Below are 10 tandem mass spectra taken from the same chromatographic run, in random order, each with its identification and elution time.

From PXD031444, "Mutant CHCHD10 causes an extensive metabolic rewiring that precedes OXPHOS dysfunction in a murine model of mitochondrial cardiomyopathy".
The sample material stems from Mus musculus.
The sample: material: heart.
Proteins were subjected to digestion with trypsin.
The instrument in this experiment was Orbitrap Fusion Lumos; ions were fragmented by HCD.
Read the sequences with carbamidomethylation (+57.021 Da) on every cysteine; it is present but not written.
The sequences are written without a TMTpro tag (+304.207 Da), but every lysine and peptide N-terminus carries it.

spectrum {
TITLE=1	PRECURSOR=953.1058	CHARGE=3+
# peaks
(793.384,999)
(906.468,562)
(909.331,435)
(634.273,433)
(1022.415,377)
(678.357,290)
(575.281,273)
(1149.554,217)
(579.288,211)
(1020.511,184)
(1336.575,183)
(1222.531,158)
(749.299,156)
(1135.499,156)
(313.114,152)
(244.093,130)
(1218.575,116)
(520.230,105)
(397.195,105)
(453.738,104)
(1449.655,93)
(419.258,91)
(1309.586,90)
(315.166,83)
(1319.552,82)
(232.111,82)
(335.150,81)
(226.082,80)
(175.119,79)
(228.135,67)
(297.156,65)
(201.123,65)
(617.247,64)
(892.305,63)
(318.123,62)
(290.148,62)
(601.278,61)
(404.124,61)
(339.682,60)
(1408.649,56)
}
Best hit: NCVDINECVLNSLLCDNGQCR, very high, 99%
What each peak is:
793.384	b4+
906.468	b5+
909.331	y7+
634.273	y5+
1022.415	y8+
678.357	b3+
1149.554	b7+
579.288	b2+
1020.511	b6+
1336.575	y11+
1222.531	y10+
749.299	y6+
1135.499	y9+
244.093	internal NE
520.230	y4+
1449.655	y12+
419.258	b1+
1309.586	b8+
315.166	internal LNS
1319.552	y11-NH3+
335.150	y2+
226.082	internal NE-H2O
175.119	y1+
228.135	internal IN
297.156	internal LNS-H2O
201.123	internal SL
617.247	y5-NH3+
892.305	y7-NH3+
318.123	y2-NH3+
404.124	internal NEC
1408.649	b9+
RT (min): 88.1

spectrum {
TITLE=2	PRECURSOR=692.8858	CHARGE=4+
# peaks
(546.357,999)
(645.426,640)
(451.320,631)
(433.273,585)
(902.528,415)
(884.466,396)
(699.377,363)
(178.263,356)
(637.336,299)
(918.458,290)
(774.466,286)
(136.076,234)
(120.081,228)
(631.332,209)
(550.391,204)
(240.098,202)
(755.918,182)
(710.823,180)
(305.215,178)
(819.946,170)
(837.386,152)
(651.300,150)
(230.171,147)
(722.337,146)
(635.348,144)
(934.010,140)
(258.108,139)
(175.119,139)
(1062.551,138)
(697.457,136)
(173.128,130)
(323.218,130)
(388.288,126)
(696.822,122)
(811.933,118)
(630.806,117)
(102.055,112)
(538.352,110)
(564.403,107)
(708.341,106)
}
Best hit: QLVEQVEQIQKEQNYQR, very high, 99%
What each peak is:
546.357	b2+
645.426	b3+
433.273	b1+
902.528	b5+
884.466	y11++
699.377	y8++
774.466	b4+
136.076	imm Y
240.098	internal EQ-H2O
755.918	y9++
305.215	intact tag
819.946	y10++
837.386	y6+
635.348	y7++
934.010	y12++
258.108	internal EQ
175.119	y1+
1062.551	y14++
102.055	imm E
708.341	y5+
RT (min): 63.5

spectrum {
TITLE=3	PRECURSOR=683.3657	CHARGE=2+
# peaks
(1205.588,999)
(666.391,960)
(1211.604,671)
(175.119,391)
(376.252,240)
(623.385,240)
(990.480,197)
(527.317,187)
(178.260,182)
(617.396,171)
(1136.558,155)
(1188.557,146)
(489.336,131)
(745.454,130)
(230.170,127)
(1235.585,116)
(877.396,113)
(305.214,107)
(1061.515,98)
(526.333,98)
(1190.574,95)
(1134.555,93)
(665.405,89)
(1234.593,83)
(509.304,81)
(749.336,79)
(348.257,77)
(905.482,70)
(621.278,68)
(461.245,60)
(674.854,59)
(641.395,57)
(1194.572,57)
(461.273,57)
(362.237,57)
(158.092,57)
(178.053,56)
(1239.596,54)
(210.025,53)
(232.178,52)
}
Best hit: ALQQCSQAR, very high, 99%
What each peak is:
175.119	y1+
376.252	b1+
990.480	y8+
617.396	b3+
489.336	b2+
745.454	b4+
877.396	y7+
305.214	intact tag
749.336	y6+
348.257	a1+
905.482	b5+
621.278	y5+
461.245	y4+
674.854	precursor-NH3++
158.092	y1-NH3+
RT (min): 15.4

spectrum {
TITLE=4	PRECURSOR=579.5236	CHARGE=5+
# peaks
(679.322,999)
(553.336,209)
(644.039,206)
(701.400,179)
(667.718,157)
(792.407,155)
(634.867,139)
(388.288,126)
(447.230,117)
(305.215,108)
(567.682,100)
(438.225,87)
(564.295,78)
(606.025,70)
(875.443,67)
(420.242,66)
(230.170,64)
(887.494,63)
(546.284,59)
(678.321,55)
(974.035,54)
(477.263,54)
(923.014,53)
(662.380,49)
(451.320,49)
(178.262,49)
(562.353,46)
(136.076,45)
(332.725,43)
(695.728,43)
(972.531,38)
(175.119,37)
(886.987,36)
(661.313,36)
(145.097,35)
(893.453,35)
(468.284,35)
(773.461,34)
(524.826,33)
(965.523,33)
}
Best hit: DGSDITANDKYGLAAEGKR, very high, 99%
What each peak is:
679.322	b4+
553.336	y8++
644.039	y12+++
701.400	y14+++
667.718	y13+++
792.407	b5+
634.867	y9++
305.215	intact tag
567.682	y10+++
564.295	b3+
606.025	y11+++
875.443	b6-H2O+
420.242	b1+
546.284	b3-H2O+
477.263	b2+
662.380	internal NDK
136.076	imm Y
332.725	y3++
175.119	y1+
661.313	b4-H2O+
893.453	b6+
468.284	y6++
524.826	y7++
RT (min): 43.6

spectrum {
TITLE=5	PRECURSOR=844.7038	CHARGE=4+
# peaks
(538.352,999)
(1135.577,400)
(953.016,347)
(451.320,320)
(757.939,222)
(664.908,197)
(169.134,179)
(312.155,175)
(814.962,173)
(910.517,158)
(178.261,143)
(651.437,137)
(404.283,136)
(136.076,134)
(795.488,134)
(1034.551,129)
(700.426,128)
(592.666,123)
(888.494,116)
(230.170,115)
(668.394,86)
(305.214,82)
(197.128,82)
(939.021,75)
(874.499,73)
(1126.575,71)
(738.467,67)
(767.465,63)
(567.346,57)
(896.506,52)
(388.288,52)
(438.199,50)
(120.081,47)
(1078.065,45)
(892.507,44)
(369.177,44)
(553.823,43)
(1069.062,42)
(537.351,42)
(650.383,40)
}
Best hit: VYTVEKADNFEYSDPVDGSISK, very high, 99%
What each peak is:
538.352	y2+
1135.577	b14++
953.016	b11++
451.320	y1+
757.939	b8++
664.908	b6++
169.134	internal PV-CO
312.155	internal DPV
814.962	b9++
910.517	y6+
651.437	y3+
404.283	b1+
136.076	imm Y
795.488	y5+
1034.551	b12++
700.426	b7++
888.494	b10++
668.394	b3+
305.214	intact tag
197.128	internal PV
1126.575	b14-H2O++
738.467	y4+
767.465	b4+
567.346	b2+
896.506	b5+
120.081	imm F
1078.065	b13++
892.507	y6-H2O+
369.177	internal PVDG
553.823	y8++
1069.062	b13-H2O++
650.383	b3-H2O+
RT (min): 69.6

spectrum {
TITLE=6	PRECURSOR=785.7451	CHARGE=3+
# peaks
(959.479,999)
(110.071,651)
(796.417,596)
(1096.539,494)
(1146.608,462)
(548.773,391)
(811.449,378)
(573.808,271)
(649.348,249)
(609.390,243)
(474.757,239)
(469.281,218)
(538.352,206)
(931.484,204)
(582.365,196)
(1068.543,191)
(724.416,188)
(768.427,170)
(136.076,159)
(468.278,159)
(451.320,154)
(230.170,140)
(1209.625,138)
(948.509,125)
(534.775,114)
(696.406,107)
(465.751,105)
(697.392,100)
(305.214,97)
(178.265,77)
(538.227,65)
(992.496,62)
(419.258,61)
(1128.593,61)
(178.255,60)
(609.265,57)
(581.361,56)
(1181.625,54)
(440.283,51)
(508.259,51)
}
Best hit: NTEFYHIPTHSDASK, very high, 99%
What each peak is:
959.479	b5+
110.071	imm H
796.417	b4+
1096.539	b6+
1146.608	y8+
548.773	b6++
811.449	y5+
573.808	y8++
649.348	b3+
609.390	y3+
474.757	y6++
538.352	y2+
931.484	y6-NH3+
1068.543	a6+
724.416	y4+
768.427	a4+
136.076	imm Y
451.320	y1+
1209.625	b7+
948.509	y6+
465.751	y6-H2O++
305.214	intact tag
538.227	internal PTHSD
419.258	b1+
1128.593	y8-H2O+
609.265	internal PTHSDA
1181.625	a7+
RT (min): 38.4

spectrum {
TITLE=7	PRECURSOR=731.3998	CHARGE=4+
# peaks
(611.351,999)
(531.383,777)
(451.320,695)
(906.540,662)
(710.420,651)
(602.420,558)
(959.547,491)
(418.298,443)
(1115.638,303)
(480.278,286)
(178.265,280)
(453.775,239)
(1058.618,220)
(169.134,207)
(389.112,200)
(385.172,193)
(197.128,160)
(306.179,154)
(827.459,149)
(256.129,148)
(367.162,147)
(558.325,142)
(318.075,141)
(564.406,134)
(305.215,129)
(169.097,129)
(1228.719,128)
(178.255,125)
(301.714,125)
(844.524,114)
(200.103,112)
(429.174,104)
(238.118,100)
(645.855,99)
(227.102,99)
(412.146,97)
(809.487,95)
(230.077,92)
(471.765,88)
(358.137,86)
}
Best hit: IIAQNDVGLSETSPASEPVVCK, very high, 99%
What each peak is:
611.351	y2+
531.383	b2+
451.320	y1+
906.540	y5+
710.420	y3+
602.420	b3+
959.547	b6+
418.298	b1+
1115.638	b8+
453.775	y5++
1058.618	b7+
169.134	internal PV-CO
385.172	internal PASE
197.128	internal PV
306.179	y2++
256.129	internal SPA
305.215	intact tag
169.097	internal PA
1228.719	b9+
844.524	b5+
200.103	internal AQ
429.174	internal AQND
238.118	internal SPA-H2O
645.855	y9++
227.102	internal EP
809.487	y4+
230.077	internal ND
358.137	internal QND
RT (min): 67.6

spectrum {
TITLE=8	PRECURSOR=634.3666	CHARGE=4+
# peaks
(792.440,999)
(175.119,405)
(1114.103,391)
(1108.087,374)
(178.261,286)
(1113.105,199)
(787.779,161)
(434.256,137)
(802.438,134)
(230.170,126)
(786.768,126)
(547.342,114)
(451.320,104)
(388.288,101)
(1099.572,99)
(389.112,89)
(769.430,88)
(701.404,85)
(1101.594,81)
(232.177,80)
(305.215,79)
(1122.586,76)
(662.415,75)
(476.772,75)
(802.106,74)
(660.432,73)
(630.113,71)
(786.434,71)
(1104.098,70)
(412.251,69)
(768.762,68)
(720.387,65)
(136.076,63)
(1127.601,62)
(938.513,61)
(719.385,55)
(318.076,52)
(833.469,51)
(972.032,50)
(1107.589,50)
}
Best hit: ELITEKMEETKDR, very high, 99%
What each peak is:
175.119	y1+
434.256	b1+
547.342	b2+
305.215	intact tag
476.772	y5++
630.113	precursor-NH3++++
412.251	y4++
RT (min): 57.2

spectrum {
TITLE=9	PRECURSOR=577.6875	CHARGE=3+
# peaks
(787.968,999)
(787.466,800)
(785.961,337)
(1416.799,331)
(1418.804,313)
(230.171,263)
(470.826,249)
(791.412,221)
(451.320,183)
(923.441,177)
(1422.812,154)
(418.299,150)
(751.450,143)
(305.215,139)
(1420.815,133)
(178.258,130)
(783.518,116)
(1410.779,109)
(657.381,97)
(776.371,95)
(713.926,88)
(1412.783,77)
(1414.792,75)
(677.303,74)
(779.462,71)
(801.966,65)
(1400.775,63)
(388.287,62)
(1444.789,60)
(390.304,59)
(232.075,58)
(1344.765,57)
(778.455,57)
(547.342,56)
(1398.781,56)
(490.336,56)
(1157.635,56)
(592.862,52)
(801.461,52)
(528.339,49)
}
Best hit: IEEDGKK, very high, 99%
What each peak is:
470.826	y3++
791.412	b4+
451.320	y1+
418.299	b1+
305.215	intact tag
657.381	y6++
390.304	a1+
547.342	b2+
592.862	y5++
528.339	y4++
RT (min): 28.5

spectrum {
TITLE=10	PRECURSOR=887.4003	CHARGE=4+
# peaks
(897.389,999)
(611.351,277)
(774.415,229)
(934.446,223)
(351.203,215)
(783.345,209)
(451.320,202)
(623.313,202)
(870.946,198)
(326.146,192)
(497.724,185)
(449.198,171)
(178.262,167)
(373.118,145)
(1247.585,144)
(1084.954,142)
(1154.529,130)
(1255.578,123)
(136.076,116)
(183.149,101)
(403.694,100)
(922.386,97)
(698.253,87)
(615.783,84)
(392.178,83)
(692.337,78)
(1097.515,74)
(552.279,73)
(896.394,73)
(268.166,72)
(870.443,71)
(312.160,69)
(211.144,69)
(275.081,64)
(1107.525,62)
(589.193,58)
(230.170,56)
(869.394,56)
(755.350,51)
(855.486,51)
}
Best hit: SCACNPLGTIPGGNPCDSETGYCYCK, very high, 99%
What each peak is:
897.389	b5+
611.351	y2+
774.415	y3+
934.446	y4+
783.345	b4+
451.320	y1+
623.313	b3+
326.146	internal PGGN
373.118	internal PCD
1247.585	b9-H2O+
1084.954	y16++
1154.529	y6+
1255.578	y7+
136.076	imm Y
183.149	internal PL-CO
922.386	y12++
1097.515	y5+
552.279	b2+
268.166	internal PLG
211.144	internal PL
275.081	internal CN
1107.525	b7+
589.193	internal PCDSE
869.394	a5+
755.350	a4+
RT (min): 63.6